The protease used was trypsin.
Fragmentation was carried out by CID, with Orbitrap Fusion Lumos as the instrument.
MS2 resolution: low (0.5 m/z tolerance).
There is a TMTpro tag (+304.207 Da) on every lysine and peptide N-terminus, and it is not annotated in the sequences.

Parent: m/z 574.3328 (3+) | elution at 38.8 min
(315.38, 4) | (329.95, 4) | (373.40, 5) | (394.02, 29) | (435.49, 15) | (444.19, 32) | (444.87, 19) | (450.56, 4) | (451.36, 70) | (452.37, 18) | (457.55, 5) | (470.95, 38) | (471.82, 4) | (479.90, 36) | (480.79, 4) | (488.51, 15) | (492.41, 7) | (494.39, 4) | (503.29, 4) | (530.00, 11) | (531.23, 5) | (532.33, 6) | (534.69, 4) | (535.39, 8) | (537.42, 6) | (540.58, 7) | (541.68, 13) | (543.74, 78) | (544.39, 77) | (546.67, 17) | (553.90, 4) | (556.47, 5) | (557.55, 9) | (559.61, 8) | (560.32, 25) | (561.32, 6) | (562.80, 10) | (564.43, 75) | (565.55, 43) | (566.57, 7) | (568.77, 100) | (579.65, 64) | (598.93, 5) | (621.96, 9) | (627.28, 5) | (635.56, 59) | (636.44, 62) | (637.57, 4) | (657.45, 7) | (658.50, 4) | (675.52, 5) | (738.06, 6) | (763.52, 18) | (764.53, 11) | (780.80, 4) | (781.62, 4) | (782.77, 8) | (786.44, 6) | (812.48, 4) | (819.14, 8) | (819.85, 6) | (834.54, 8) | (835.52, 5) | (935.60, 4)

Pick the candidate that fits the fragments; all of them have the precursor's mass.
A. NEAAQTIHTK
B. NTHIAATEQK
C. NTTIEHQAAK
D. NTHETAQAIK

(D)
b and y ions that find a matching peak: 3 for A, 5 for B, 4 for C and 14 for D.

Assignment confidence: 0.99
Labelled peaks: y1 (451.36) | y2 (564.43) | y3 (635.56) | y4 (763.52) | y5 (834.54) | y6 (935.60) | b3 (657.45) | b4 (786.44) | b4^2+ (394.02) | b5^2+ (444.19) | b6^2+ (479.90) | b7^2+ (543.74) | b8^2+ (579.65) | b2-NH3 (503.29) | b5-H2O^2+ (435.49) | b6-H2O^2+ (470.95) | a2 (492.41) | parent-H2O^3+ (568.77) | y1 isotope (452.37) | y4 isotope (764.53) | y5 isotope (835.52)